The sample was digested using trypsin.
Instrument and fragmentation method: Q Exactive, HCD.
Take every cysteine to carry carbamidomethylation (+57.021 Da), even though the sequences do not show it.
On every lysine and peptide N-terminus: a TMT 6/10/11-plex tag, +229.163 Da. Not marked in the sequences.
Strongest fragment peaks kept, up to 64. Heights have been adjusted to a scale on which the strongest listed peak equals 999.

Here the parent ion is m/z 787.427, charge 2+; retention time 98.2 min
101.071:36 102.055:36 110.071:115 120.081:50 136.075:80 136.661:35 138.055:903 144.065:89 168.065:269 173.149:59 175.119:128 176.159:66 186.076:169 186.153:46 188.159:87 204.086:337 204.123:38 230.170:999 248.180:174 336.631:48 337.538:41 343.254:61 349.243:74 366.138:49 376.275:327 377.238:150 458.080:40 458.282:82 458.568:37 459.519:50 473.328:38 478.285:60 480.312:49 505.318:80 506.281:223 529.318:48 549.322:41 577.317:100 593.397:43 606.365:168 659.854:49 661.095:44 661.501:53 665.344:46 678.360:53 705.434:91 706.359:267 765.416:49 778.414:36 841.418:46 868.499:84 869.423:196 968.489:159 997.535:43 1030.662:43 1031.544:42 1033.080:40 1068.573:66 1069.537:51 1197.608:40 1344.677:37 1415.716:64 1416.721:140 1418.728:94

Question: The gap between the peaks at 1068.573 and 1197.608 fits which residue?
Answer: The interval measures 129.035 and matches glutamate (E), residue mass 129.043.

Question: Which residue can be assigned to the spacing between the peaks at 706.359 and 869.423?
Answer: A residue mass of 163.063, that of tyrosine (Y), matches the observed gap of 163.064.

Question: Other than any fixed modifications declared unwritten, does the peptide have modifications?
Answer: No.

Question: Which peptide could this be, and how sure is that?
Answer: FEAEYVTEK
Conf.: near certain, 99%
Also possible: -

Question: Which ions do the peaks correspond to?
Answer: [(376.275, "y1"), (505.318, "y2"), (606.365, "y3"), (705.434, "y4"), (868.499, "y5"), (997.535, "y6"), (1068.573, "y7"), (1197.608, "y8"), (377.238, "b1"), (506.281, "b2"), (577.317, "b3"), (706.359, "b4"), (869.423, "b5"), (968.489, "b6"), (1069.537, "b7"), (349.243, "a1"), (478.285, "a2"), (549.322, "a3"), (678.360, "a4"), (102.055, "Imm-E"), (120.081, "Imm-F"), (136.075, "Imm-Y"), (230.170, "tag ion")]

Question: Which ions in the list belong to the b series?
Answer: b1, b2, b3, b4, b5, b6 and b7.